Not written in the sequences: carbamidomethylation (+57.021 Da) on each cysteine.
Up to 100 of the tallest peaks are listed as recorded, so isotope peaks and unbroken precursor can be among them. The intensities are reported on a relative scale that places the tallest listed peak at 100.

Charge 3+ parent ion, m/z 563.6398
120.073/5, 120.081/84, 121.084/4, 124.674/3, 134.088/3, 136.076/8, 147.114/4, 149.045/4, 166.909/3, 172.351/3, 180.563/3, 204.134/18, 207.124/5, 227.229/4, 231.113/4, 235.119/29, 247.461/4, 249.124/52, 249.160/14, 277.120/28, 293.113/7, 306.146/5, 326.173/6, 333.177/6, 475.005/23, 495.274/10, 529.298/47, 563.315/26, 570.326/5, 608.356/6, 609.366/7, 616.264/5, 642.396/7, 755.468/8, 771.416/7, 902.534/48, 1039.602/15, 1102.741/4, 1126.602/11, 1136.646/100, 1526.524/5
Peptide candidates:
  FEYIPHFIIPVEGK: 99%
PTMs: none
Monoisotopic mass: 1687.8974 Da
Mass error: +0.1 ppm
Share of listed intensity explained: 77%
Cleavages seen: 10 of 13
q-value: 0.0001
Protein: Regucalcin (LOC113500276, A0A7E5W8I3)
Peak identities:
147.114: y1
204.134: y2
333.177: y3
529.298: y5
755.468: y7
902.534: y8
1039.602: y9
1136.646: y10
771.416: y13^2+
277.120: b2
249.124: a2
207.124: int(PH-CO)
235.119: int(PH)
293.113: int(EY)
326.173: int(PVE)
495.274: int(IPHF)
608.356: int(PHFII)
120.081: F immonium
136.076: Y immonium
121.084: F immonium M+1

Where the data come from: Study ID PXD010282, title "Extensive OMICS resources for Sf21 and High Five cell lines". Species in the dataset: Spodoptera frugiperda and Trichoplusia ni. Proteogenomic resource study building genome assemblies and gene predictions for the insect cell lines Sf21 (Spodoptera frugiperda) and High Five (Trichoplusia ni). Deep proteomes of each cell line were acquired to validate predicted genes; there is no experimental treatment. Experimental condition: strain: High Five; material: cells; extract: tryptic peptides, high pH reversed-phase prefractionated; method: MaxQuant Andromeda peak list, HCD FTMS. The protein sample was treated with trypsin for digestion. The software merged each recognised isotope cluster into one peak at charge 1.